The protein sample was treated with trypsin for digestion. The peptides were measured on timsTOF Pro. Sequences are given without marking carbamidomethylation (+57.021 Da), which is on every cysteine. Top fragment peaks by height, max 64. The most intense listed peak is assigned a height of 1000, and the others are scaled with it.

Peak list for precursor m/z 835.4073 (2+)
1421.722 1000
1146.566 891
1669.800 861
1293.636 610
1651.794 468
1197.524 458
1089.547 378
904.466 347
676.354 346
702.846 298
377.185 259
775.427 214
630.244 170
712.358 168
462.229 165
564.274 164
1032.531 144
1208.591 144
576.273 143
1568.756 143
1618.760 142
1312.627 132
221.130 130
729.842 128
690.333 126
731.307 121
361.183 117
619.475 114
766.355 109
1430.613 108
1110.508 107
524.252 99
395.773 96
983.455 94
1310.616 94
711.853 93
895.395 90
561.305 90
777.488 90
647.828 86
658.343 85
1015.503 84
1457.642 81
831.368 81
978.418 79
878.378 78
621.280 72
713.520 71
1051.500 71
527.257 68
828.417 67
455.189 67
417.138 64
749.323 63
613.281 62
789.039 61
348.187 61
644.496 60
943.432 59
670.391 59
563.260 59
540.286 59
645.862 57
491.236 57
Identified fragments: [(221.130, "a2"), (377.185, "b3"), (462.229, "y4"), (524.252, "b4"), (563.260, "b5-H2O"), (658.343, "y6-H2O"), (676.354, "y6"), (702.846, "y13-NH3^2"), (749.323, "b7-NH3"), (766.355, "b7"), (775.427, "y7"), (878.378, "b8-NH3"), (895.395, "b8"), (904.466, "y8"), (1015.503, "y9-NH3"), (1032.531, "y9"), (1089.547, "y10"), (1146.566, "y11"), (1208.591, "b11"), (1293.636, "y12"), (1421.722, "y13"), (1568.756, "y14")]
Possible peptides: {"TFQFGGQEVTIETGR": "firm"}
Modifications: none
Elemental formula: C73H112N20O25
Backbone bonds with an ion: 10 of 14
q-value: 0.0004